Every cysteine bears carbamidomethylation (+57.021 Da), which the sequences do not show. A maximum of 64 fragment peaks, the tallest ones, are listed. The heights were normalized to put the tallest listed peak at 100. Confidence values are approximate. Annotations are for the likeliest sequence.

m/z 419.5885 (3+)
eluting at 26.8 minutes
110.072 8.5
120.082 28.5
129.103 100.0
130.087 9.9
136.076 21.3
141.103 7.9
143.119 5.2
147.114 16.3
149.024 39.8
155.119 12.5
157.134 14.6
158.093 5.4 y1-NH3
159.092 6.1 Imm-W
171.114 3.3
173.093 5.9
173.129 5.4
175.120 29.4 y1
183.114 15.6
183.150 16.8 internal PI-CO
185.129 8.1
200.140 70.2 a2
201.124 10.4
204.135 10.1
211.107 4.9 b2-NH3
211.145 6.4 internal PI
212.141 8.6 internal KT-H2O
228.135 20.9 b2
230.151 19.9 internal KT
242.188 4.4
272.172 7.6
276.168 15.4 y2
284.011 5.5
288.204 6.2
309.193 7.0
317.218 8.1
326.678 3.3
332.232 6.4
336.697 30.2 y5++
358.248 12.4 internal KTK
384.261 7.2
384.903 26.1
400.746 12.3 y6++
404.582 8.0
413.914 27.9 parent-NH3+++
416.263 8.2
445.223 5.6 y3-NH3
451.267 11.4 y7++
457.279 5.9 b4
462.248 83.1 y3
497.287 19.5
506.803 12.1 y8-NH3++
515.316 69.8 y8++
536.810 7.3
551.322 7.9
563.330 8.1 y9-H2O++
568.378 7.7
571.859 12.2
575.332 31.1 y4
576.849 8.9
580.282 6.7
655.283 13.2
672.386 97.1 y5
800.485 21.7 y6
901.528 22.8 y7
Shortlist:
  LNKTKPIWTR: confident
PTMs: none
Precursor error: +2.8 ppm
Matched intensity: 56%
Precursor neutral mass: 1255.744 Da
Residues whose order the peaks leave open: L1-N2

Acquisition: Origin (species): Homo sapiens. Fragmented using HCD.